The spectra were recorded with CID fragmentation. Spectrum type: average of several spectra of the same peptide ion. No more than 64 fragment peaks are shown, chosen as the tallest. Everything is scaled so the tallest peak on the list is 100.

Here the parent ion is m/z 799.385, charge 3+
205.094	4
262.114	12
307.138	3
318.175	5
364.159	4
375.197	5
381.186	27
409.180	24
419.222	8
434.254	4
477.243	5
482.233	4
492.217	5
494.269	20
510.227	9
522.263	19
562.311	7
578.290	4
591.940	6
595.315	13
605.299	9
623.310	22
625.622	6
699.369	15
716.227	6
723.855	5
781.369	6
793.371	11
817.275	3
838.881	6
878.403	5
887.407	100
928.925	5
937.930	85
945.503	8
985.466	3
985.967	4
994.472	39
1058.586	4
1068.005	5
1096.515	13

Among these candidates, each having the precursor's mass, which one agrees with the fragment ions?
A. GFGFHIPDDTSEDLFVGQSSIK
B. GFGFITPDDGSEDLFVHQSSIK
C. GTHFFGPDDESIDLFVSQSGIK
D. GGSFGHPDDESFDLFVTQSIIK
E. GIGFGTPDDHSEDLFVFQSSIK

B (GFGFITPDDGSEDLFVHQSSIK).

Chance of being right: 0.99
Interpreted peaks:
  205.09 b2+
  262.11 b3+
  318.18 internal GFI
  381.19 a4+
  409.18 b4+
  419.22 internal GFIT
  434.25 y4+
  494.27 a5+
  522.26 b5+
  562.31 y5+
  595.32 a6+
  605.30 b6-H2O+
  623.31 b6+
  699.37 y6+
  723.86 y13++
  781.37 y14++
  793.37 parent-H2O+++
  838.88 y15++
  878.40 y16-H2O++
  887.41 y16++
  928.93 y17-H2O++
  937.93 y17++
  945.50 y8+
  985.47 y18-H2O++
  985.97 y18-NH3++
  994.47 y18++
  1058.59 y9+
  1068.01 y19++
  1096.52 y20++